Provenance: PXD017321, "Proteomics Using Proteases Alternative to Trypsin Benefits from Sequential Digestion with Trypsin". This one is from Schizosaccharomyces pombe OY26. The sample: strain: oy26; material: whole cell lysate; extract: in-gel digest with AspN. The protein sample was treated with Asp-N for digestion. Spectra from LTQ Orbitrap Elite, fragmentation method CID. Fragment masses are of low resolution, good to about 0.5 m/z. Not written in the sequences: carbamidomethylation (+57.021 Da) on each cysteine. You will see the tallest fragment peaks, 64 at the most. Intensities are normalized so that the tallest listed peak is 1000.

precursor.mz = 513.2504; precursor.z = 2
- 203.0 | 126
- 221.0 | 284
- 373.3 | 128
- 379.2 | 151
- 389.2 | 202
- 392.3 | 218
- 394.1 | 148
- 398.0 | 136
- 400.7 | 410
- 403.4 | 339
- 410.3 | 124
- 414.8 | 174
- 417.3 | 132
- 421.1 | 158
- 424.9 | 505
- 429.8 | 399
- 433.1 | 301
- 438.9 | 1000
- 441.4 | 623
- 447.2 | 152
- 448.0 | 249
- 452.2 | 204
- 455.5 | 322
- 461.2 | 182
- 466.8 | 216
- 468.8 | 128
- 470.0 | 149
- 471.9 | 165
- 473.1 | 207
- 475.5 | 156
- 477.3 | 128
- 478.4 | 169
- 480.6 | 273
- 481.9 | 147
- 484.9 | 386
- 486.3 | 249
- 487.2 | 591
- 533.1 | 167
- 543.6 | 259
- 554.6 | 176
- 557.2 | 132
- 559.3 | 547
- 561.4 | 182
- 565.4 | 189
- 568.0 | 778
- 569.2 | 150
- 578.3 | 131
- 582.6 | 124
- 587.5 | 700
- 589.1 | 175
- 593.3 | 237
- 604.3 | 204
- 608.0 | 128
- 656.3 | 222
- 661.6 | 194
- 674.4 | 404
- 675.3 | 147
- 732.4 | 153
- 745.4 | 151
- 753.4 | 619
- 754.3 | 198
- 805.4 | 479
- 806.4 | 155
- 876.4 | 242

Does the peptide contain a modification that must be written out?
No.

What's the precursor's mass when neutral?
Neutral mass: 1024.486 Da; formula: (m/z − 1.00728) × 2.

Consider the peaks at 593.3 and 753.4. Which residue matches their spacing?
The spacing of 160.1 matches cysteine (C) with carbamidomethylation, whose residue mass is 160.0.

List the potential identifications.
GSKCKIMAM, probability 99%

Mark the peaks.
mz,ion
221.0,y2
403.4,b7^2
433.1,b4
438.9,b8^2
441.4,y7^2
484.9,y8^2
593.3,y5
656.3,b6-18
674.4,b6
675.3,b6 iso1
753.4,y6
754.3,y6 iso1
805.4,b7
806.4,b7 iso1
876.4,b8

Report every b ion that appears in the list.
b4, b6, b7 and b8.

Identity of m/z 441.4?
It is y7^2 at m/z 441.4: the last 7 residues (KCKIMAM), charge 2+.

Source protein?
Sulfite reductase [NADPH] subunit beta (sir1, Q1K9C2), residues 754 to 762.